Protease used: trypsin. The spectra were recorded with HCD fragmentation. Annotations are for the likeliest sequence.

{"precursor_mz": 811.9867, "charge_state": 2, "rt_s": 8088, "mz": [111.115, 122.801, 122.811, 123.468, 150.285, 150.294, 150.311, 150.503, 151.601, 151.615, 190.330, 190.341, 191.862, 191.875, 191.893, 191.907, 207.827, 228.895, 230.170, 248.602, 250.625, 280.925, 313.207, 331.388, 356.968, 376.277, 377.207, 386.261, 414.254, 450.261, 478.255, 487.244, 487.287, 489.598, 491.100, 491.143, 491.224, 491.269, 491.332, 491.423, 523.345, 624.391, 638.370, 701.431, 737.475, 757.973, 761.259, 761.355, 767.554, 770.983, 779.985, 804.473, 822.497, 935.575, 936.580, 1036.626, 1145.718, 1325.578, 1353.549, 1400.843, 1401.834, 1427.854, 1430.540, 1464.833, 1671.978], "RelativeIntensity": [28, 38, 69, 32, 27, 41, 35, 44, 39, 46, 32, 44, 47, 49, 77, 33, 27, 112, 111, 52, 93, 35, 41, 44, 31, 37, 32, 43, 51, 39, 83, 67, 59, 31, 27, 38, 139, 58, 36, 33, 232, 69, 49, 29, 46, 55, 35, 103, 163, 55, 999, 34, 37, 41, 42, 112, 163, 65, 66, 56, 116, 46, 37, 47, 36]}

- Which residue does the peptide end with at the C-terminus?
  K, lysine.

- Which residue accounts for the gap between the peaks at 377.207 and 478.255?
  Delta = 101.048; match: threonine (T) (residue mass 101.048).

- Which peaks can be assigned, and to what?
    779.985 prec-CH4SO^2
  523.345 y2
  1145.718 y8
  1036.626 b8-CH4SO
  230.170 tag ion
  478.255 b2
  624.391 b4-CH4SO
  414.254 b2-CH4SO
  638.370 y3
  737.475 b5-CH4SO
  936.580 y6 M+1
  935.575 y6
  450.261 a2
  376.277 y1
  822.497 y5
  377.207 b1

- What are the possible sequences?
  [+229.1629]-M[+15.9949]TPIIALDFK[+229.1629] - 0.99

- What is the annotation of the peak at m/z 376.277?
  The peak at m/z 376.277 comes from y1, that is, the last residue (K), charge 1+.

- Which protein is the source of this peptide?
  Orotidine 5'-phosphate decarboxylase (pyrF, A0AB74ICQ3), residues 1 to 10.

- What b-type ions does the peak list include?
  b1 and b2.

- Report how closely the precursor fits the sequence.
  The error is +4.3 ppm, given a calculated m/z of 811.9832.